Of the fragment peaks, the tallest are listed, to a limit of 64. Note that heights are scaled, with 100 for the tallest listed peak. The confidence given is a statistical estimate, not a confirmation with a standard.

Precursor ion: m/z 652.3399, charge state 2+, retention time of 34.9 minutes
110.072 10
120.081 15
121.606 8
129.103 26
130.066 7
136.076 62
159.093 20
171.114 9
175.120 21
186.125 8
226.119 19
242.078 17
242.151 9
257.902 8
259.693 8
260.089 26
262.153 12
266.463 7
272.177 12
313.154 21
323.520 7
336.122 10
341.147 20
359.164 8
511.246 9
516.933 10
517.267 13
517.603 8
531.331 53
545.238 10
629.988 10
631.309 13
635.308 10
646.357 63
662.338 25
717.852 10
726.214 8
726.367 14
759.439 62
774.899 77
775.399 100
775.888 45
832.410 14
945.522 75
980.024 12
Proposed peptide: GDSVWLDGVLSR
Confidence: high, 99%
PTMs: none
Calculated monoisotopic mass: 1302.6568 Da
Explained intensity: 37%
Protein match: inorganic diphosphatase (C3Y92_11915, A0A4P6HRG7)
Protein positions: 282-293
Stretches of unproven order: G1-S3, G8-L10
Peaks accounted for:
ion	m/z
y8	945.522
y6	646.357
y7	759.439
y5	531.331
b3	260.089
y1	175.120
immonium W	159.093
b4-H2O	341.147
b3-H2O	242.078
y2	262.153
b5	545.238

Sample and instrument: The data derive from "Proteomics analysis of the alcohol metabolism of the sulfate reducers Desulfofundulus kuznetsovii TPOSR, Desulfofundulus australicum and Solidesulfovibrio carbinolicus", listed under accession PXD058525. The peptides come from proteins digested with trypsin. Run on Orbitrap Exploris 480, fragmented with HCD.